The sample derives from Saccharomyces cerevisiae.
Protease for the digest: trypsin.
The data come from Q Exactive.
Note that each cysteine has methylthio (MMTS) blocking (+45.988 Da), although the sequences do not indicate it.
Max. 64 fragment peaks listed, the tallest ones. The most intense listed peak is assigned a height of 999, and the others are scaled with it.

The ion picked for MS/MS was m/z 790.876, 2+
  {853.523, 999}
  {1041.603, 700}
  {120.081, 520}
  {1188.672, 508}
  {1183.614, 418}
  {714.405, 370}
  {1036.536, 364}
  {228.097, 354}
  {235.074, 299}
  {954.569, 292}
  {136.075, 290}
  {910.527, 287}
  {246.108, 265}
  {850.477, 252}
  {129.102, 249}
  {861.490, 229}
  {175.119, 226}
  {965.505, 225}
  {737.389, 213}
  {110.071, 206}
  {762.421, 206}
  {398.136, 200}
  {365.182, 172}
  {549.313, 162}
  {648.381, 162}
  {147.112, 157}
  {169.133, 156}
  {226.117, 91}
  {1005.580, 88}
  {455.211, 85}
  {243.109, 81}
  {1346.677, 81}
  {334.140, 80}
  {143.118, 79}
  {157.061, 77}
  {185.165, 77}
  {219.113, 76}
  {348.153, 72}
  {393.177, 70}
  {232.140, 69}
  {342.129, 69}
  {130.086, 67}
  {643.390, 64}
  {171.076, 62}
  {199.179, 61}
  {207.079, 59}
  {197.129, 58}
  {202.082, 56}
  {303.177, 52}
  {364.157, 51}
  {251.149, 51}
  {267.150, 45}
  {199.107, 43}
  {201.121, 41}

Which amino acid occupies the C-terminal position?
R, that is, arginine.

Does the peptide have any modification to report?
Yes. On the peptide: oxidation on M1.

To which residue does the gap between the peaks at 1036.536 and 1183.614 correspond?
Gap 147.078: phenylalanine (F), residue mass 147.068.

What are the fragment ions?
120.081 → immonium F
136.075 → immonium Y
171.076 → b2-CH4SO
175.119 → y1
207.079 → a2
235.074 → b2
334.140 → b3-CH4SO
398.136 → b3
737.389 → y6
850.477 → y7
965.505 → y8
1036.536 → y9
1183.614 → y10
1346.677 → y11

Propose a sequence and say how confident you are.
M(+15.99)SYFADINFSTLR
P(correct): 0.99
Other contenders: n/a

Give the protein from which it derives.
Cell cycle protein kinase DBF2 (DBF2, P22204), residues 474 to 486.

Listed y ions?
y1, y6, y7, y8, y9, y10 and y11.